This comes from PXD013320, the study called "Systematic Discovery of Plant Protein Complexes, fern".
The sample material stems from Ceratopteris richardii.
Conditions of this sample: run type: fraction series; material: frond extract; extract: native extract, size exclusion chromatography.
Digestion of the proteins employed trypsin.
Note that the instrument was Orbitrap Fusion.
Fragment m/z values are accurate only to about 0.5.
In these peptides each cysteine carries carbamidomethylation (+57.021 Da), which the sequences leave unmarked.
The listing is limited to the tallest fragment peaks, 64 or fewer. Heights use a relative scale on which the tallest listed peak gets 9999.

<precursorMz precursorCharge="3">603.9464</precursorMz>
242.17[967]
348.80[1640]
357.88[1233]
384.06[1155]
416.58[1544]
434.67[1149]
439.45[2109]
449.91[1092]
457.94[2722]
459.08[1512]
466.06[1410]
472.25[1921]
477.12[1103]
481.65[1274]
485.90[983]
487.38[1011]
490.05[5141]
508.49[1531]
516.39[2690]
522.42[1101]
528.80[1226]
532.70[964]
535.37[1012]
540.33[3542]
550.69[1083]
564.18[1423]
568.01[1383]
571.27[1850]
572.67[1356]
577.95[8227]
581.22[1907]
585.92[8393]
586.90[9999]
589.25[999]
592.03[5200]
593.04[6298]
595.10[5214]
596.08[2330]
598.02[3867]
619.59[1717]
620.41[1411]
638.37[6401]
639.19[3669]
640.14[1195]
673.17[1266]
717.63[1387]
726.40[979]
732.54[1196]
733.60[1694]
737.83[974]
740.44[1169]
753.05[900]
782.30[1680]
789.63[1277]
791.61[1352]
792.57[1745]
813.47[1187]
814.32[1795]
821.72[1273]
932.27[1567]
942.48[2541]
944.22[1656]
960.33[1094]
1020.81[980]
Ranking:
- VEDRVDVETEGDGAYR - almost certain, 99%
Modified residues: none | Chemical formula: C74H116N22O31 | Monoisotopic mass: 1808.8177 Da | Precursor mass error: -0.2 ppm | Protein: FAD-binding PCMH-type domain-containing protein (KP509_31G007000, A0A8T2QVE2) | Position in protein: 280-295 | Protein's organism: Ceratopteris richardii | Observed mass: 1808.817 Da | Order not shown by the fragments: V1-E2, D3-D6, G13-R16
Explained peaks:
- 357.88: b6++
- 434.67: y8++
- 466.06: y4
- 522.42: b9++
- 577.95: b10-H2O++
- 581.22: y5
- 586.90: b10++
- 598.02: parent-H2O+++
- 638.37: y6
- 791.61: y14++
- 813.47: b7
- 942.48: b8